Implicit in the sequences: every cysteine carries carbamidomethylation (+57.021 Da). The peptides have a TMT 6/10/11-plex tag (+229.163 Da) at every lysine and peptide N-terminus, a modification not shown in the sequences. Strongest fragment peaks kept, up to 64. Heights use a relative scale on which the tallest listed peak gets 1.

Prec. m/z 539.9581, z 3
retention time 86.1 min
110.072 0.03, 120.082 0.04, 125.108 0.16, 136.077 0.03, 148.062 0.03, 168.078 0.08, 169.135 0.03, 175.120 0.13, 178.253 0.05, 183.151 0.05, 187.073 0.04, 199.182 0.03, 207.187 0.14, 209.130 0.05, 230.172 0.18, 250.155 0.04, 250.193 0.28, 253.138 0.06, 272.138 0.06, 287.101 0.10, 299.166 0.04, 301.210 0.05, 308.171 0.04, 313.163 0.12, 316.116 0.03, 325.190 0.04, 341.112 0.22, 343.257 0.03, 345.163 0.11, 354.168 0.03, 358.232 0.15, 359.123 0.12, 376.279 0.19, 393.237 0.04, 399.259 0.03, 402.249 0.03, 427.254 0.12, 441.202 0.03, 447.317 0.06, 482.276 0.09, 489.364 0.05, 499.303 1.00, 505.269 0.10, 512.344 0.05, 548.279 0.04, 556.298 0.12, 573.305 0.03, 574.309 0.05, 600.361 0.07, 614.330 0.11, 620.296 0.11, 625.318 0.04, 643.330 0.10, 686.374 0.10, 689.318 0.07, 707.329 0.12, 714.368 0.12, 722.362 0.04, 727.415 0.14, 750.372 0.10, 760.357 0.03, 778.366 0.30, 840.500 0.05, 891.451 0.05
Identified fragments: y(1) at 175.120; cleaved tag at 230.172; y(4)++ at 250.155; y(2)-NH3 at 272.138; b(1) at 301.210; internal-PLN at 325.190; b(2) at 358.232; y(3) at 402.249; y(4)-NH3 at 482.276; y(4) at 499.303; b(3) at 505.269; b(4)-CH4SO at 556.298; y(5) at 614.330; b(4) at 620.296; b(5)-CH4SO at 643.330; b(5)-H2O at 689.318; b(5) at 707.329; b(6)-CH4SO at 714.368; y(6) at 727.415; a(6) at 750.372; b(6)-H2O at 760.357; b(6) at 778.366; y(7) at 840.500; b(7) at 891.451
Assignment: AGM(ox)DSAILDPLNR (confident)
Calculated mass: 1616.8395 Da
Intensity explained: 53%
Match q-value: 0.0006
Protein: Dihydropteroate synthase DHPS (Dhaf_0722, B8FW00)
Protein positions: 220-232
Peptide ends: one end was not made by the enzyme
Order taken from the database: L11-N12

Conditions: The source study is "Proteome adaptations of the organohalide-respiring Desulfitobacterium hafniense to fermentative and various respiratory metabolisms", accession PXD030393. The origin of the sample is Desulfitobacterium hafniense DCB-2. Sample conditions: strain: DCB-2; material: cells; extract: OFF-Gel peptide fraction; fraction: 01. The peptides come from proteins digested with trypsin. Instrument = Orbitrap Fusion Lumos; fragmentation = HCD.